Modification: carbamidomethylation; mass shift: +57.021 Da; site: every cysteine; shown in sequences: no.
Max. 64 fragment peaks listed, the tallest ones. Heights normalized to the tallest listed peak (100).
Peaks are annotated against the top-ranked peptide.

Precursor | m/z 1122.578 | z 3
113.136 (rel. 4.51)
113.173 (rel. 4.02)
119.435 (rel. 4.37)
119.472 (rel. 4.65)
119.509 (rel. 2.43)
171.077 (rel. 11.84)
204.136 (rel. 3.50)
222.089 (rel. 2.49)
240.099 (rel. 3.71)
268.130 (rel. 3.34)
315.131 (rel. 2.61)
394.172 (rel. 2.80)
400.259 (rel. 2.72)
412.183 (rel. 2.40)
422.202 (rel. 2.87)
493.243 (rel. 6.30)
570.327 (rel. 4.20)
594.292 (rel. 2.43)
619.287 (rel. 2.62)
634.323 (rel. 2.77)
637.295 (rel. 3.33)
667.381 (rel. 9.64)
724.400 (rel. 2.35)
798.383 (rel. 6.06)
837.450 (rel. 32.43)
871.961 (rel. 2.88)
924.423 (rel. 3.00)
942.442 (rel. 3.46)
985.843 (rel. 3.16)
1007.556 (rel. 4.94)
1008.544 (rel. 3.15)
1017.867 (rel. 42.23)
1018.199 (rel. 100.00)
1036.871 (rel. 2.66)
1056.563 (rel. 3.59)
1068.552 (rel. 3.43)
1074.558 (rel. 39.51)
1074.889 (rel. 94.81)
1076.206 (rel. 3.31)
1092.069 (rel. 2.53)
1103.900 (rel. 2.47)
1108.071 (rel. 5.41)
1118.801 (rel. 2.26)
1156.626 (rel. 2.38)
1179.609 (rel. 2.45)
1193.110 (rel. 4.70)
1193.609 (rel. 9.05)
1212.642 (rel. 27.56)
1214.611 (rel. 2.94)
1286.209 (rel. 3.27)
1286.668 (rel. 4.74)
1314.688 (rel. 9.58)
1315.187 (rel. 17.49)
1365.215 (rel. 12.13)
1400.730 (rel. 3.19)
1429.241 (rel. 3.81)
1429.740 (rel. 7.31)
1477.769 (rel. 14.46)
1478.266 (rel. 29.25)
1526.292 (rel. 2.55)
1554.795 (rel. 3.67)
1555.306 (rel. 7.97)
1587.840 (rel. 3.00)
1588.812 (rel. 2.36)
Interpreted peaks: 204.14: y(2) +GK; 400.26: y(4) +PV; 570.33: y(6) +P[Oxidation]G; 667.38: y(7) +P; 724.40: y(8) +G; 837.45: y(9) +P[Oxidation]; 1007.56: y(11) +GL; 871.96: y(19)++; 1056.56: y(23)++; 1212.64: y(27)++; 1314.69: y(29)++ +GF; 1365.22: y(30)++ +T; 1400.73: y(31)++ +A; 1429.24: y(32)++ +G; 1477.77: y(33)++ +P; 1526.29: y(34)++ +P; 1554.80: y(35)++ +G; 1036.87: y(35)+++; 1074.56: y(36)+++ +P[Oxidation]; 315.13: b(4); 412.18: b(5) +P; 637.30: b(8) +PGA; 942.44: b(11) +TGF; 240.10: b(3)-H2O; 394.17: b(5)-H2O; 619.29: b(8)-H2O; 924.42: b(11)-H2O; 268.13: int. P[Oxidation]GP; 422.20: int. P[Oxidation]GPPG; 493.24: int. P[Oxidation]GPPGA; 1074.89: y(36)+++ iso1; 1315.19: y(29)++ iso1; 1429.74: y(32)++ iso1; 1478.27: y(33)++ iso1; 1555.31: y(35)++ iso1
Peptide call: GSP[Oxidation]GPPGATGFP[Oxidation]GAAGRVGPP[Oxidation]GPSGNIGLP[Oxidation]GPP[Oxidation]GPVGK
Reliability: 35%
Other candidates: other - 65%

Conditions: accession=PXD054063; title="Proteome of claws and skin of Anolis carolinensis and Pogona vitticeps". The study's record names Anolis carolinensis and Pogona vitticeps. Proteins were subjected to digestion with trypsin. Which instrument and fragmentation? Orbitrap Exploris 480 and HCD.